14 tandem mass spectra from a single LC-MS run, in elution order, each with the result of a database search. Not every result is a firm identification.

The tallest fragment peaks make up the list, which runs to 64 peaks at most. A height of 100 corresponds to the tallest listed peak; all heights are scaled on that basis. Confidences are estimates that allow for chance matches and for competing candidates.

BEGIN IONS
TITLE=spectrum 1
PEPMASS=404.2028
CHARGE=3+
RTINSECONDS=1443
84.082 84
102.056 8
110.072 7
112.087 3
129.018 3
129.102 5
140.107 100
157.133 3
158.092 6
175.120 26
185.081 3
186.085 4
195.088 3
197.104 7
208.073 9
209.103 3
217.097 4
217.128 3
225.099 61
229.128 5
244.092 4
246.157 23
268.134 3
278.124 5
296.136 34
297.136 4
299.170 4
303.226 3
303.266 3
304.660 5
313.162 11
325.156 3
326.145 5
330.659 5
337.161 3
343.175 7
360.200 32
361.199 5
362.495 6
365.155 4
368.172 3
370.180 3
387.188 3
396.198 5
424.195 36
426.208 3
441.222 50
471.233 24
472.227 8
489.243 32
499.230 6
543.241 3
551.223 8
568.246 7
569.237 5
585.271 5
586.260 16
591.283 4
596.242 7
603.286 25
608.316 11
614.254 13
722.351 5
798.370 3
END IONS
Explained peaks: y1 +R (175.120), y2 +A (246.157), y3 +N (360.200), y4 +E (489.243), y5 +N (603.286), b2 +SH (225.099), b3 +A (296.136), b4 +Q (424.195), b5 +K[Propionyl] (608.316), b5²⁺ (304.660), b7²⁺ +NE (426.208), y1-NH3 (158.092), y2-NH3 (229.128), y3-NH3 (343.175), y4-H2O (471.233), y5-H2O (585.271), y5-NH3 (586.260), b3-H2O (278.124), a2 (197.104), a4 (396.198), int(HA) (209.103), int(NE) (244.092), int(K[Propionyl]N) (299.170), int(HAQ) (337.161), immonium E (102.056), immonium H (110.072), immonium R-NH3 (112.087)
Top hit: SHAQK[Propionyl]NENAR
Probability correct: 90%
Elemental formula: C48H79N19O18; Intensity explained: 50%; Order not shown by the fragments: S1-H2

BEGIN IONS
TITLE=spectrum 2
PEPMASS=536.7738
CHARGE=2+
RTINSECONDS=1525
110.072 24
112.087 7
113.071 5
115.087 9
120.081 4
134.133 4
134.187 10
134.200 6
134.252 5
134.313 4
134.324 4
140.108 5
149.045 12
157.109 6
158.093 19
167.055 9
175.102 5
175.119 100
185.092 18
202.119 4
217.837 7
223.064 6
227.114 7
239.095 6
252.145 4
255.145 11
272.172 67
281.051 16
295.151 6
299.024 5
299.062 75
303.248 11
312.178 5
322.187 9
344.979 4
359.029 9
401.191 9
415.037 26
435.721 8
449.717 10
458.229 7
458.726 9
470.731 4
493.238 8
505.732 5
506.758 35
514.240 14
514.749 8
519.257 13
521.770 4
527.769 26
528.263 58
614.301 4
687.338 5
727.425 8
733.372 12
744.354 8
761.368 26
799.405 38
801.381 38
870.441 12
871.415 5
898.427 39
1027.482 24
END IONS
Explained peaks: y1 +R (175.119), y2 +H (312.178), y7 (687.338), y8 +G (744.354), y9 +G (801.381), y9²⁺ (401.191), b2 +SR[Dimethyl] (272.172), b8 (614.301), b9 +F (761.368), b10 +H (898.427), b10²⁺ (449.717), y1-H2O (157.109), y1-NH3 (158.093), y2-NH3 (295.151), b2-NH3 (255.145), a9 (733.372), precursor-H2O²⁺ (527.769), precursor-NH3²⁺ (528.263), immonium H (110.072), immonium R-NH3 (112.087), immonium F (120.081)
Top hit: SR[Dimethyl]GGGGGGFHR
Probability correct: 90%
Elemental formula: C44H69N19O13; Intensity explained: 50%; Order not shown by the fragments: S1-R2

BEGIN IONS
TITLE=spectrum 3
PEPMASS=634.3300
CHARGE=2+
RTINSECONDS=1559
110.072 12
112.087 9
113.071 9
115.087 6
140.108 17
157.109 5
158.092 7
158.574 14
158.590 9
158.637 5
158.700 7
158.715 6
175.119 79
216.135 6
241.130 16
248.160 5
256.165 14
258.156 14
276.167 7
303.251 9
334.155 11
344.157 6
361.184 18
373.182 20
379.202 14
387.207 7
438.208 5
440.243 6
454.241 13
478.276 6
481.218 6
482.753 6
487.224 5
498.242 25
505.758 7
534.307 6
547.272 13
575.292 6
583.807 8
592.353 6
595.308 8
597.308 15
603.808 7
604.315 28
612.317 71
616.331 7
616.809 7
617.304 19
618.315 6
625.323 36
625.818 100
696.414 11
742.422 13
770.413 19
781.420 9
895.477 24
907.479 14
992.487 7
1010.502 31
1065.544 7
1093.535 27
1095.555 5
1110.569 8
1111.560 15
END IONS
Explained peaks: y1 +R (175.119), y3 +GE (361.184), y4 +H (498.242), y5 +V (597.308), y6 +K[Propionyl] (781.420), y7 +N (895.477), y8 +D (1010.502), y8²⁺ (505.758), y9²⁺ +R (583.807), b2 +TR (258.156), b3 +D (373.182), b4 +N (487.224), b6 +K[Propionyl]V (770.413), b7 +H (907.479), b7²⁺ (454.241), b8²⁺ +G (482.753), b9 +E (1093.535), b9²⁺ (547.272), y1-H2O (157.109), y1-NH3 (158.092), y3-NH3 (344.157), y4-NH3 (481.218), y8-H2O (992.487), y9-NH3²⁺ (575.292), b2-NH3 (241.130), a6 (742.422), a9 (1065.544), precursor-H2O²⁺ (625.323), precursor-NH3²⁺ (625.818), int(K[Propionyl]VHG) (478.276), immonium H (110.072), immonium R-NH3 (112.087)
Top hit: TRDNK[Propionyl]VHGER
Probability correct: 90%
Elemental formula: C51H86N20O18; Intensity explained: 62%; Order not shown by the fragments: none

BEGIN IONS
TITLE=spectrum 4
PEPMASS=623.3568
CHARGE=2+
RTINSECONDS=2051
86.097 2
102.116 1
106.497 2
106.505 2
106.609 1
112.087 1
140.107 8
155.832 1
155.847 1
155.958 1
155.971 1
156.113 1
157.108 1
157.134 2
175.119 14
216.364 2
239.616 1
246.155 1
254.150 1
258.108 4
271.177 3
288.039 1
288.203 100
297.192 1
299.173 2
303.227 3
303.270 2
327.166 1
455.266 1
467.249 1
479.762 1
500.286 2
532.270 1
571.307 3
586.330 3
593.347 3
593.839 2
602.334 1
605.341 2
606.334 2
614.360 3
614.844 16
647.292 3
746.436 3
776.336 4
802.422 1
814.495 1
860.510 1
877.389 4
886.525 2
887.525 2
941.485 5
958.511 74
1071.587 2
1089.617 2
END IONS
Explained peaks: y1 +R (175.119), y2 +L (288.203), y4 +PD (500.286), b2 +K[Propionyl]N (299.173), b5 +KYR (746.436), b7 +PD (958.511), b7²⁺ (479.762), b8 +L (1071.587), y1-H2O (157.108), y6-NH3 (802.422), b7-NH3 (941.485), a1 (157.134), a2 (271.177), precursor-H2O²⁺ (614.360), precursor-NH3²⁺ (614.844), immonium L/I (86.097), immonium R-NH3 (112.087)
Top hit: K[Propionyl]NKYRPDLR
Probability correct: 85%
Elemental formula: C55H92N18O15; Intensity explained: 75%; Order not shown by the fragments: K1-N2, K3-R5, P6-D7

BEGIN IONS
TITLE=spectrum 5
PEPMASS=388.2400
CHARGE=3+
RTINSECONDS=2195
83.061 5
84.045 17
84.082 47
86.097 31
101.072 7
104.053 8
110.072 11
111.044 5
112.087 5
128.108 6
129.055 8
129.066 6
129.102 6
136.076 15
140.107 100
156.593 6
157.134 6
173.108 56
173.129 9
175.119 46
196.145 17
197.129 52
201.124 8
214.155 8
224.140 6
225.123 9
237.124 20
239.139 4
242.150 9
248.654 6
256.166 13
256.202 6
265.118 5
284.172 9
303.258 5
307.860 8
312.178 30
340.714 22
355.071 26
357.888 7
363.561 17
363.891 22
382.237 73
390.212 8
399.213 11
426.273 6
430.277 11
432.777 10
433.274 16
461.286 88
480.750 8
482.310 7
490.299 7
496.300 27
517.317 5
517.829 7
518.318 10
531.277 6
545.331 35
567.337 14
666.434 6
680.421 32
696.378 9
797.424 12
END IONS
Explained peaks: y1 +R (175.119), y5 (680.421), y5²⁺ (340.714), y6²⁺ +K[Propionyl] (432.777), y7²⁺ +G (461.286), y7³⁺ (307.860), y8²⁺ +L (517.829), b2 +QL (242.150), b2-H2O (224.140), b2-NH3 (225.123), a1 (101.072), a2 (214.155), precursor-H2O³⁺ (382.237), int(LGK[Propionyl]A) (426.273), immonium Q-NH3 (84.045), immonium L/I (86.097), immonium H (110.072), immonium R-NH3 (112.087)
Top hit: QLGK[Propionyl]AHLK[Propionyl]R
Probability correct: 85%
Not ruled out: QLGK[Propionyl]ALHK[Propionyl]R (prob. 5%)
Elemental formula: C52H91N17O13; Intensity explained: 35%; Order not shown by the fragments: A5-K8

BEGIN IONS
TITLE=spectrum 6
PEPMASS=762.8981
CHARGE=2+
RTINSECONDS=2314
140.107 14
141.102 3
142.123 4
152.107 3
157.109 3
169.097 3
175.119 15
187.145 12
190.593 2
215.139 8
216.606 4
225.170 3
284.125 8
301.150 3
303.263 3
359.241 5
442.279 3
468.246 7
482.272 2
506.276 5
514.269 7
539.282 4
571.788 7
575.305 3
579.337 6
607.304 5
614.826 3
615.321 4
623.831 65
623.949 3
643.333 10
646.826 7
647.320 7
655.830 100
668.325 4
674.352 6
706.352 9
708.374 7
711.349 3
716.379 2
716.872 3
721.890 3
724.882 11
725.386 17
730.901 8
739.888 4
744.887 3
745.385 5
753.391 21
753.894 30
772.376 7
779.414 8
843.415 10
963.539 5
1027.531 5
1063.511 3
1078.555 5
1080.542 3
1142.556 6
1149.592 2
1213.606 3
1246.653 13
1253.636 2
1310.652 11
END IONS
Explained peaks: y1 +R (175.119), y2 +K[Propionyl] (359.241), y3 +M[Oxidation] (506.276), y4 +H (643.333), y5 +E (772.376), y6 +A (843.415), y7 +K[Propionyl] (1027.531), y7²⁺ (514.269), y8 +D (1142.556), y8²⁺ (571.788), y9 +A (1213.606), y9²⁺ (607.304), y10 +P (1310.652), y10²⁺ (655.830), y11²⁺ +T (706.352), b2 +LT (215.139), y1-H2O (157.109), y3-CH4SO (442.279), y4-CH4SO (579.337), y5-CH4SO (708.374), y6-CH4SO (779.414), y7-CH4SO (963.539), y7-CH4SO²⁺ (482.272), y9-CH4SO²⁺ (575.305), y10-CH4SO (1246.653), y10-CH4SO²⁺ (623.831), y10-H2O²⁺ (646.826), y10-NH3²⁺ (647.320), y11-CH4SO²⁺ (674.352), a2 (187.145), precursor-CH4SO²⁺ (730.901), precursor-H2O²⁺ (753.894), int(PA-CO) (141.102), int(PA) (169.097), int(PAD) (284.125), int(PADK[Propionyl]) (468.246), int(PADK[Propionyl]A) (539.282), int(PADK[Propionyl]AE) (668.325)
Top hit: LTPADK[Propionyl]AEHM[Oxidation]K[Propionyl]R
Probability correct: 90%
Elemental formula: C65H109N19O21S; Intensity explained: 76%; Order not shown by the fragments: none

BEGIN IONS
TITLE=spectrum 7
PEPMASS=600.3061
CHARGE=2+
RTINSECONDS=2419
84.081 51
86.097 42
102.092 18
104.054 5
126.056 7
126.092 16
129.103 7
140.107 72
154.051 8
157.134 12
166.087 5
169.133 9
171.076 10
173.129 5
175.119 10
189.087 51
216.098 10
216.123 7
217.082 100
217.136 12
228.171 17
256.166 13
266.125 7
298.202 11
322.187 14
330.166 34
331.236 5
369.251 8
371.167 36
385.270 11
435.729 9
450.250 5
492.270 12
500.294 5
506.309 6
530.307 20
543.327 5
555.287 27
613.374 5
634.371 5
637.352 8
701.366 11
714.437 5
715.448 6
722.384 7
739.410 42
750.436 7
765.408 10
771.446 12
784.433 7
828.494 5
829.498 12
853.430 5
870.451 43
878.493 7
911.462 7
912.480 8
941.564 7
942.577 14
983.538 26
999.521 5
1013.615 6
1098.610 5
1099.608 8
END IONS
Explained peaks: y3 +HQS (371.167), y4 +K[Propionyl] (555.287), y5 +K[Propionyl] (739.410), y6 +M (870.451), y6²⁺ (435.729), y7 +L (983.538), y7²⁺ (492.270), b2 +SE (217.082), b3 +L (330.166), y2-H2O (216.098), y5-NH3 (722.384), y6-NH3 (853.430), a2 (189.087), int(HQ) (266.125), int(K[Propionyl]H) (322.187), int(K[Propionyl]K[Propionyl]) (369.251), int(MK[Propionyl]K[Propionyl]) (500.294), int(K[Propionyl]K[Propionyl]H) (506.309), int(LMK[Propionyl]K[Propionyl]) (613.374), int(K[Propionyl]K[Propionyl]HQ) (634.371), int(MK[Propionyl]K[Propionyl]H) (637.352), immonium L/I (86.097), immonium M (104.054)
Top hit: SELMK[Propionyl]K[Propionyl]HQS
Probability correct: 90%
Elemental formula: C51H86N14O17S; Intensity explained: 52%; Order not shown by the fragments: S1-E2, H7-S9

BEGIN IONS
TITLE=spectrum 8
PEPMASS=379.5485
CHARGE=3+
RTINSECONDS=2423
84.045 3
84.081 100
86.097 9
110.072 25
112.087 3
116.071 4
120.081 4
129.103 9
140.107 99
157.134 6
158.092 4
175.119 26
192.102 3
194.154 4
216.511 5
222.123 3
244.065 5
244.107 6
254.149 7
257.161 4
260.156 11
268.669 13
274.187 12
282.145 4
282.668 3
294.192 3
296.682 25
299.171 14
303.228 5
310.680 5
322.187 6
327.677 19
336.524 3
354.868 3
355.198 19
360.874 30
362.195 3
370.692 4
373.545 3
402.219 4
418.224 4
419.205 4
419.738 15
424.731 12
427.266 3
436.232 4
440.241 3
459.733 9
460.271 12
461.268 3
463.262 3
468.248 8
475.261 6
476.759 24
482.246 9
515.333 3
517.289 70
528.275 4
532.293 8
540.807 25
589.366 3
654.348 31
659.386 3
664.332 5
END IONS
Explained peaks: y1 +R (175.119), y2 +V (274.187), y3 +W (460.271), y4 +G (517.289), y5 +H (654.348), y5²⁺ (327.677), y6²⁺ +K[Propionyl] (419.738), y7²⁺ +N (476.759), b2 +K[Propionyl]N (299.171), b4²⁺ +K[Propionyl]H (310.680), y1-NH3 (158.092), y2-NH3 (257.161), y3-NH3²⁺ (222.123), y7-NH3²⁺ (468.248), b2-NH3 (282.145), a1 (157.134), precursor-H2O³⁺ (373.545), int(NK[Propionyl]H) (436.232), immonium H (110.072), immonium R-NH3 (112.087)
Top hit: K[Propionyl]NK[Propionyl]HGWVR
Probability correct: 80%
Not ruled out: [Propionyl]-KNK[Propionyl]HGWVR (prob. 5%)

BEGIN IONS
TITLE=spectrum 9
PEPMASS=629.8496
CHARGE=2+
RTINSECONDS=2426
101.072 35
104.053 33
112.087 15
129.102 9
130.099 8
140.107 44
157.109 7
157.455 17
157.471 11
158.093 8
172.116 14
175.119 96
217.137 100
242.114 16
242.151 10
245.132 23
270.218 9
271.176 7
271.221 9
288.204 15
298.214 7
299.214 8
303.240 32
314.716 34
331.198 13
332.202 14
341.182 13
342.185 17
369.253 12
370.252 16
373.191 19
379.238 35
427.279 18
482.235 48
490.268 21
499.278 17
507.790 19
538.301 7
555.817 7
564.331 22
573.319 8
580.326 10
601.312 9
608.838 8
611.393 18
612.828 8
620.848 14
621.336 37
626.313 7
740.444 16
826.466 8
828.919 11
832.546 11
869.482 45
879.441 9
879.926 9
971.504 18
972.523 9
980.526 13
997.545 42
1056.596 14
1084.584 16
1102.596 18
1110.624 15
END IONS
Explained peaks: y1 +R (175.119), y2 +L (288.204), y4²⁺ +K[Propionyl]R (314.716), y5²⁺ +E (379.238), y7²⁺ +QE (507.790), y8²⁺ +L (564.331), b2 +ML (245.132), b3 +Q (373.191), b7 (971.504), b8 +L (1084.584), y1-H2O (157.109), y1-NH3 (158.093), y2-NH3 (271.176), y3-NH3 (427.279), y4-NH3 (611.393), y5-NH3 (740.444), y6-NH3 (869.482), y7-NH3 (997.545), y7-NH3²⁺ (499.278), y8-NH3 (1110.624), y8-NH3²⁺ (555.817), a2 (217.137), a8 (1056.596), precursor-H2O²⁺ (620.848), precursor-NH3²⁺ (621.336), int(LQ) (242.151), immonium Q (101.072), immonium M (104.053), immonium R-NH3 (112.087)
Top hit: MLQEEK[Propionyl]RLR
Probability correct: 90%
Elemental formula: C53H95N17O16S; Intensity explained: 61%; Order not shown by the fragments: K6-R7

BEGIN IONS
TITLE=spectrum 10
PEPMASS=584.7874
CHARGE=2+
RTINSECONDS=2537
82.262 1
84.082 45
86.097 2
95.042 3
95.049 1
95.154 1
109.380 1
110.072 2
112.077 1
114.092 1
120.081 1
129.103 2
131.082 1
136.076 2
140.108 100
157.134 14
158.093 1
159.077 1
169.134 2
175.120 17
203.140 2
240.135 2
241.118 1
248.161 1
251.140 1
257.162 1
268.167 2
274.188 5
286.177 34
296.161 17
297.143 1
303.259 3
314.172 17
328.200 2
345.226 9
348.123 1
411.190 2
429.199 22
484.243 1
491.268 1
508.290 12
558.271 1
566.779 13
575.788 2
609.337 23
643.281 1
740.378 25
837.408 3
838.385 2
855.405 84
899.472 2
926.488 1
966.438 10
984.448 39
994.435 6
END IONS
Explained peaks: y1 +R (175.120), y2 +V (274.188), y3 +A (345.226), y4 +Y (508.290), y5 +T (609.337), y6 +M (740.378), y7 +D (855.405), y8 +E (984.448), b2 +K[Propionyl]E (314.172), b3 +D (429.199), y1-NH3 (158.093), y2-NH3 (257.162), y3-NH3 (328.200), y4-NH3 (491.268), y7-NH3 (838.385), y8-H2O (966.438), b2-H2O (296.161), b2-NH3 (297.143), b3-H2O (411.190), b5-H2O (643.281), a1 (157.134), a2 (286.177), precursor-H2O²⁺ (575.788), int(DMT) (348.123), immonium Y (136.076)
Top hit: K[Propionyl]EDMTYAVR
Probability correct: 65%
Not ruled out: [Propionyl]-KEDMTYAVR (prob. 20%)

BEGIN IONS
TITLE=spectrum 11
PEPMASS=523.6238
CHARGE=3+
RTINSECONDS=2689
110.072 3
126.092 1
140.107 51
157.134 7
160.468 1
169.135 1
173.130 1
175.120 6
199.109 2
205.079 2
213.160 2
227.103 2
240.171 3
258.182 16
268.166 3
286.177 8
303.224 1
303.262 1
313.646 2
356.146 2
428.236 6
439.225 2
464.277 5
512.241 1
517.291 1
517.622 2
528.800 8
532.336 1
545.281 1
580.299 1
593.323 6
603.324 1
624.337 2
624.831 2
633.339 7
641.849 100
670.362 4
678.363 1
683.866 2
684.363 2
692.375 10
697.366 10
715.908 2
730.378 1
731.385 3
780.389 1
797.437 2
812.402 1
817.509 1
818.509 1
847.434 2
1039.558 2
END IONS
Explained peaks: y1 +R (175.120), y4 +QNQ (545.281), y7²⁺ +LLR (464.277), y8²⁺ +E (528.800), y9²⁺ +E (593.323), y10²⁺ +P (641.849), y10³⁺ (428.236), y11²⁺ +T (692.375), b2 +K[Propionyl]T (286.177), b10²⁺ (633.339), y5-NH3 (684.363), y6-NH3 (797.437), y8-NH3 (1039.558), y11-NH3²⁺ (683.866), b2-H2O (268.166), b10-H2O²⁺ (624.337), b10-NH3²⁺ (624.831), a1 (157.134), a2 (258.182), precursor-H2O³⁺ (517.291), precursor-NH3³⁺ (517.622), int(TP) (199.109), int(PE) (227.103), int(PEE) (356.146)
Top hit: K[Propionyl]TPEELLRQNQR isolated at M+1
Probability correct: 75%

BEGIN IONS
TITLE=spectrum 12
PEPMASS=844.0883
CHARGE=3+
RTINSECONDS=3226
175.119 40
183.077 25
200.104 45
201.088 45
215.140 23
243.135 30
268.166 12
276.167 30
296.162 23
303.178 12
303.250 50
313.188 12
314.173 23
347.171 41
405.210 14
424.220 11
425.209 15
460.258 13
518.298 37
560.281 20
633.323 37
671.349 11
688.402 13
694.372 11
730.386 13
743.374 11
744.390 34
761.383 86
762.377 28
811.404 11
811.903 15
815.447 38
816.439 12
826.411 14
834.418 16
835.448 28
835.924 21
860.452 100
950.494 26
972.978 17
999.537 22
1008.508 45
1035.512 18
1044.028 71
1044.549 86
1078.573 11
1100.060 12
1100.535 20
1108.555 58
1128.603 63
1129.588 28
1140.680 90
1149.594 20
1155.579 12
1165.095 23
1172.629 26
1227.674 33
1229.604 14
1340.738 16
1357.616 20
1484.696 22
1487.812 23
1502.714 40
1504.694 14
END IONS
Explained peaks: y1 +R (175.119), y2 +T (276.167), y3 +E (405.210), y4 +L (518.298), y5 +D (633.323), y6 +Q (761.383), y7 +V (860.452), y9 +QK[Propionyl] (1172.629), y15²⁺ (972.978), y16²⁺ +A (1008.508), y17²⁺ +A (1044.028), y18²⁺ +E (1108.555), y19²⁺ +L (1165.095), b2 +EA (201.088), b3 +L (314.173), b12 (1357.616), y6-H2O (743.374), y17-NH3²⁺ (1035.512), b2-H2O (183.077), b3-H2O (296.162), b4-H2O (425.209), b14-H2O²⁺ (826.411), int(LE-CO) (215.140), int(LE) (243.135), int(QK[Propionyl]) (313.188)
Top hit: EALEAAEREETQQK[Propionyl]VQDLETR isolated at M+1
Probability correct: 90%
Elemental formula: C104H173N31O42; Intensity explained: 46%; Order not shown by the fragments: E1-A2, E7-Q12, Q13-K14

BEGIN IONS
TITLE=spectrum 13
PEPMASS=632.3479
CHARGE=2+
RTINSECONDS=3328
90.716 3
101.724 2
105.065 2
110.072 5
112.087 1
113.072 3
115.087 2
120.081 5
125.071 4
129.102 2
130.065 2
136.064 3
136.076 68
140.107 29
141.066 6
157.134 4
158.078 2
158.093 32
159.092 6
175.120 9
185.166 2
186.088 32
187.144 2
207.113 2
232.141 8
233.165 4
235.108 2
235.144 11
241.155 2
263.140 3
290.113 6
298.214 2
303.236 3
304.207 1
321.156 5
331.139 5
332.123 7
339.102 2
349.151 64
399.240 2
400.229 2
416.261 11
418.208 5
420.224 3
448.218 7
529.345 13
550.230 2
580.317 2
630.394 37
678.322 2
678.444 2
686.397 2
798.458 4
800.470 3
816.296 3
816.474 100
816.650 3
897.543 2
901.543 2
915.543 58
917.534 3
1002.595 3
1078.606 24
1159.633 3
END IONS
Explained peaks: y1 +R (175.120), y2 +G (232.141), y3 +K[Propionyl] (416.261), y4 +L (529.345), y5 +T (630.394), y6 +W (816.474), y7 +V (915.543), y8 +Y (1078.606), b2 +NA (186.088), b3 +Y (349.151), b4 +V (448.218), y6-H2O (798.458), y6-NH3²⁺ (400.229), b3-H2O (331.139), b3-NH3 (332.123), a2 (158.093), a3 (321.156), a4 (420.224), int(AY-CO) (207.113), int(AY) (235.108), int(YV-CO) (235.144), int(YV) (263.140), int(LK[Propionyl]) (298.214), immonium R-NH3 (112.087), immonium Y (136.076), immonium W (159.092)
Top hit: NAYVWTLK[Propionyl]GR
Probability correct: 90%
Elemental formula: C59H90N16O15; Intensity explained: 80%; Order not shown by the fragments: N1-A2

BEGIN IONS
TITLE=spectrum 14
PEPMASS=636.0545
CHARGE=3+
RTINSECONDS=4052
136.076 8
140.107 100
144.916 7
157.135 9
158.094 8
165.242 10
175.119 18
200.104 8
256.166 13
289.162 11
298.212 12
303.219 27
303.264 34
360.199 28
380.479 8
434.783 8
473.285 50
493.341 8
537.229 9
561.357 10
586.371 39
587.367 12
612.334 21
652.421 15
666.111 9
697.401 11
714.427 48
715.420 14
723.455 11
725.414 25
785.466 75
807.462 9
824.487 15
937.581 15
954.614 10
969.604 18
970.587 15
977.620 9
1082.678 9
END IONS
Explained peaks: y1 +R (175.119), y3 +GG (289.162), y4 +A (360.199), y5 +L (473.285), y6 +I (586.371), y7 +Q (714.427), y8 +A (785.466), y10 +LK[Propionyl] (1082.678), b5 (612.334), b6 +I (725.414), b7 +V (824.487), b8 +L (937.581), b9²⁺ +K[Propionyl] (561.357), y1-NH3 (158.094), y7-NH3 (697.401), b7-NH3 (807.462), int(AQ) (200.104), int(AK[Propionyl]) (256.166), int(LK[Propionyl]) (298.212)
Top hit: LNAK[Propionyl]EIVLK[Propionyl]AQILAGGR
Probability correct: 80%

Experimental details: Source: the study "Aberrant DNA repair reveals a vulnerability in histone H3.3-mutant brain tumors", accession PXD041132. The sample analysed here came from Homo sapiens. The study asks how pediatric glioma histone H3.3 mutations (K27M, G34R, G34V) affect histone modifications alongside aberrant DNA repair. U2OS cells expressing SNAP-tagged wild-type or mutant H3.3 were extracted, and histone bands were profiled for post-translational modifications by label-free LC-MS/MS, with solvent blanks included. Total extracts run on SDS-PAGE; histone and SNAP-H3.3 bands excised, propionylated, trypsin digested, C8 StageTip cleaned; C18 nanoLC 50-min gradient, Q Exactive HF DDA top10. Sample conditions: strain: U2OS; material: cells (histone gel bands from total extract). Cleavage enzyme: trypsin. The spectra come from Q Exactive HF, and fragmentation was by HCD.